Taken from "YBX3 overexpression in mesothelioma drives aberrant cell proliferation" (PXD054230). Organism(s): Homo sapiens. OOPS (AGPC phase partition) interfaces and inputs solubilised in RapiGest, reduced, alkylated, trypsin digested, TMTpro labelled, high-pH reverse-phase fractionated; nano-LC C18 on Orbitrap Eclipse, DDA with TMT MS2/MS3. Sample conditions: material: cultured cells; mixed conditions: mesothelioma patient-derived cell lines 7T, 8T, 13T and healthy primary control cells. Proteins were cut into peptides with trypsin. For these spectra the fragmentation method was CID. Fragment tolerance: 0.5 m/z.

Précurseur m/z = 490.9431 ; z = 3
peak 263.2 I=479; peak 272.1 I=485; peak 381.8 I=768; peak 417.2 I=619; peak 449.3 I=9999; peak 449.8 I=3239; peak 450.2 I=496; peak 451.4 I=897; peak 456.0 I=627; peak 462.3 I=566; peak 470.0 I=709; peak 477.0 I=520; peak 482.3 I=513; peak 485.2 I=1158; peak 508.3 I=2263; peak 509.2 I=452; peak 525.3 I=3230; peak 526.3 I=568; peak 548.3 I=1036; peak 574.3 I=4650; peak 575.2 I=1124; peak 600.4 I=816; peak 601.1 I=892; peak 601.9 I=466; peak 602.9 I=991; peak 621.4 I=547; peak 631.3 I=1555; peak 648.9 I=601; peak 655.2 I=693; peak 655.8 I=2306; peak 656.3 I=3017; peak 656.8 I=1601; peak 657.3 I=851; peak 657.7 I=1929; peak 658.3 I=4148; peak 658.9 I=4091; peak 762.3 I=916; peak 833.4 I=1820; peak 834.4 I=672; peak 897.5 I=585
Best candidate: [TMTpro]-GPDGMALPRPR, high, 99%
Modified residues: a TMTpro tag on the N-terminus | Chemical formula: C57[13C]7H108N18[15N]2O17S | Calculated monoisotopic mass: 1469.8098 Da | Precursor error: -1.6 ppm | Cleavages seen: 7 of 10 | Protein: Major vault protein (MVP, Q14764) | Location: 613-623 | Species: Homo sapiens | Order not fixed by the main ion series: G1-D3, P8-R9
Matched peaks:
ion	m/z
y4^2+	263.2
y2	272.1
b5^2+	381.8
b6^2+	417.2
y8^2+	449.3
p-H2O^3+	485.2
y4-NH3	508.3
y4-NH3 isotope	509.2
y4	525.3
y4 isotope	526.3
b3	574.3
b3 isotope	575.2
b9^2+	600.4
y5-NH3	621.4
b4	631.3
b10^2+	648.9
b5	762.3
b6	833.4
b6 isotope	834.4
y8	897.5